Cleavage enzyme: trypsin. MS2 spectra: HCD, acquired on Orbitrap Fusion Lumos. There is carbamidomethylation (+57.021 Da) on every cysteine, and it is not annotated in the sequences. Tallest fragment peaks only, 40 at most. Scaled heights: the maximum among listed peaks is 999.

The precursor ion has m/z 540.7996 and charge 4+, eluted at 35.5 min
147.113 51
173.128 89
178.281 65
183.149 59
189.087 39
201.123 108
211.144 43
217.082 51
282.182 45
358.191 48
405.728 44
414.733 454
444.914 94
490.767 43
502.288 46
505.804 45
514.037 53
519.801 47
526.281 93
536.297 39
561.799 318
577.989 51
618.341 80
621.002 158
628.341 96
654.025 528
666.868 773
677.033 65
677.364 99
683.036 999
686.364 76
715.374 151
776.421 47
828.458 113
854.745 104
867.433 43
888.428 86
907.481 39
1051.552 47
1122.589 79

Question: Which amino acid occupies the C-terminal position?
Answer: That is lysine (K).

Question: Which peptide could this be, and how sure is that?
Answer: LSVERKDPLAALAREYGGSK
Certainty: 99%

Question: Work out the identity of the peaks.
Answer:
ion	m/z
y1	147.113
a2	173.128
int PL-CO	183.149
b2	201.123
int PL	211.144
b3-H2O	282.182
b7-H2O^2	405.728
b7^2	414.733
y13^3	444.914
y9^2	490.767
b9^2	519.801
y10^2	526.281
p-H2O^4	536.297
y11^2	561.799
y16^3	577.989
y12^2	618.341
y17^3	621.002
y18^3	654.025
y13^2	666.868
y19^3	683.036
y14-H2O^2	715.374
b7	828.458
y8	867.433
y10	1051.552
y11	1122.589

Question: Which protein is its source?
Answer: Cytospin-B (SPECC1, Q5M775, Homo sapiens), residues 945 to 964.